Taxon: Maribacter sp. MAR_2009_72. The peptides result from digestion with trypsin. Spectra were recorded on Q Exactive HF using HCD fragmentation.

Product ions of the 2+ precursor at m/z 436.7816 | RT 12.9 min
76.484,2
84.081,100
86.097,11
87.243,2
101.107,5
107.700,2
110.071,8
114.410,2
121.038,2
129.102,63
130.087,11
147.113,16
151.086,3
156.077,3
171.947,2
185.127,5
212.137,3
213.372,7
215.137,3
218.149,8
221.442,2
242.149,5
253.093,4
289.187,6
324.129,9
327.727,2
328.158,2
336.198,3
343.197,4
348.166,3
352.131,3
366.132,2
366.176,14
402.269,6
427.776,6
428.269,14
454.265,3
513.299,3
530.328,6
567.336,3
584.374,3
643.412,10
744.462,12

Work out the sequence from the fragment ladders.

The precursor is at m/z 436.7816, its charge is 2+, and its neutral mass is 871.549 Da.

y ladder, starting at 19.018 for water plus a proton, read from the C-terminus:
y1 147.113: +128.095 = K
y2 218.149: +71.036 = A
y3 289.187: +71.038 = A
y4 402.269: +113.082 = L/I
y5 530.328: +128.059 = Q
y6 643.412: +113.084 = L/I
y7 744.462: +101.050 = T
What is left from the last y ion to MH+: 128.09 = K

The matching sequence is KTIQIAAK, which has a calculated mass of 871.549 Da. Telling L from I takes more than these masses.

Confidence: 0.99
Explained peaks: K-NH3 immonium 84.081, L/I immonium 86.097, a1 101.107, y1-H2O 129.102, y1-NH3 130.087, y1 147.113, b2-H2O 212.137, y2 218.149, y3 289.187, int. TIQ 343.197, y4 402.269, prec-H2O 2+ 427.776, prec-NH3 2+ 428.269, b4-NH3 454.265, y5-NH3 513.299, y5 530.328, b5 584.374, y6 643.412, y7 744.462